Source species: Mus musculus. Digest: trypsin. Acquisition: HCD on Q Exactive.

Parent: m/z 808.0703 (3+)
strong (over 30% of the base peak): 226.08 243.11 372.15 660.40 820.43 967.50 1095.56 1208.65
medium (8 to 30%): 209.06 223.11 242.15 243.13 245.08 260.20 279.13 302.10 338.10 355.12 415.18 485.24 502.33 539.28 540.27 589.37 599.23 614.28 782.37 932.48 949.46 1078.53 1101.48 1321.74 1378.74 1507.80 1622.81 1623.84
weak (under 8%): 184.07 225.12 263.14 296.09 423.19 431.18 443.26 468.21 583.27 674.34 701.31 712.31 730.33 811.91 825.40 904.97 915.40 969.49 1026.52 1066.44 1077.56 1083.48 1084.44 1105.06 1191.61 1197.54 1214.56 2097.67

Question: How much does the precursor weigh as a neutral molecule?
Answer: Subtract 1.00728 from the m/z and multiply the result by 3: 2421.189 Da.

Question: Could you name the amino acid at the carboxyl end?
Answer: Lysine (K)

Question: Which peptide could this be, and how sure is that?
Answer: NQELESVDEGLLQFC[Carbamidomethyl]ASK[GG]LK
Confidence in the match: 0.99

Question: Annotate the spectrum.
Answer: 225.12 (internal-EL-H2O), 226.08 (b(2)-NH3), 242.15 (internal-LQ), 243.11 (b(2)), 243.13 (internal-EL), 245.08 (internal-DE), 260.20 (y(2)), 302.10 (internal-DEG), 355.12 (b(3)-NH3), 372.15 (b(3)), 415.18 (internal-DEGL), 431.18 (internal-ESVD), 443.26 (internal-SK[GG]L), 468.21 (b(4)-NH3), 485.24 (b(4)), 502.33 (y(3)), 539.28 (y(8)-H2O^2+), 589.37 (y(4)), 614.28 (b(5)), 660.40 (y(5)), 701.31 (b(6)), 782.37 (b(7)-H2O), 811.91 (y(13)^2+), 820.43 (y(6)), 904.97 (y(15)^2+), 915.40 (b(8)), 967.50 (y(7)), 969.49 (y(16)^2+), 1077.56 (y(8)-H2O), 1078.53 (y(8)-NH3), 1084.44 (b(10)-NH3), 1095.56 (y(8)), 1101.48 (b(10)), 1191.61 (y(9)-NH3), 1197.54 (b(11)-NH3), 1208.65 (y(9)), 1214.56 (b(11)), 1321.74 (y(10)), 1378.74 (y(11)), 1507.80 (y(12)), 1622.81 (y(13))

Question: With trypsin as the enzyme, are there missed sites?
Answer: No site was missed.

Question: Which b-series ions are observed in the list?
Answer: b2, b3, b4, b5, b6, b8, b10 and b11.

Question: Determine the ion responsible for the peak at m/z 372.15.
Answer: m/z 372.15 is labelled b(3), which refers to the first 3 residues (NQE), charge 1+.